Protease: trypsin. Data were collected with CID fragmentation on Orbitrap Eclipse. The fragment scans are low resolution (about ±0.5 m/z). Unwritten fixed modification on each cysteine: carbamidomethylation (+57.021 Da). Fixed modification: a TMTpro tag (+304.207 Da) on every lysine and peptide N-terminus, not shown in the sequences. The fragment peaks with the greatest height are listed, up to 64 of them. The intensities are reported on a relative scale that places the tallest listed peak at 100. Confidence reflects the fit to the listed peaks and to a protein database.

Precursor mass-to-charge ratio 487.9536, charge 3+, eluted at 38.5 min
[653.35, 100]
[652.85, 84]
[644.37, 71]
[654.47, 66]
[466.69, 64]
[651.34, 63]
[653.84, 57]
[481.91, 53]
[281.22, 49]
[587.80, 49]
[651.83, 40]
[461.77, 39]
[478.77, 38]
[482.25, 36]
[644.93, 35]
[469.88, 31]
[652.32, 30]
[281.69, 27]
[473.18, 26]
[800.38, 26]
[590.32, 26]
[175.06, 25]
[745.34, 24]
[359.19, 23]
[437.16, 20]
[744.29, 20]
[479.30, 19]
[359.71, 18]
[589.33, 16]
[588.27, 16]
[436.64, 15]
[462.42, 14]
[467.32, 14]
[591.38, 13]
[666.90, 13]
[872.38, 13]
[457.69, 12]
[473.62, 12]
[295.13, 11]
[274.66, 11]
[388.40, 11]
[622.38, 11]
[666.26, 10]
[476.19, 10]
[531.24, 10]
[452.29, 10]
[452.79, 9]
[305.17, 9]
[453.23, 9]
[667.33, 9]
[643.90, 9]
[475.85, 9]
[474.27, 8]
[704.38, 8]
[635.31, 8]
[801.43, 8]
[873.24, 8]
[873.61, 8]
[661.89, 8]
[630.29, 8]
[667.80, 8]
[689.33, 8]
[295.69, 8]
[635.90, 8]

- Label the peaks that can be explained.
  175.06 (y1); 274.66 (b2 2+); 295.69 (y5 2+); 436.64 (b5 2+); 457.69 (y8 2+); 481.91 (parent-H2O 3+); 531.24 (b2-NH3); 587.80 (b8 2+); 590.32 (y5); 591.38 (y5 M+1); 644.37 (b9 2+); 689.33 (y6); 872.38 (b5); 873.24 (b5 M+1)

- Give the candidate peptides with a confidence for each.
  1. SRPQVSNTLR, probability 95%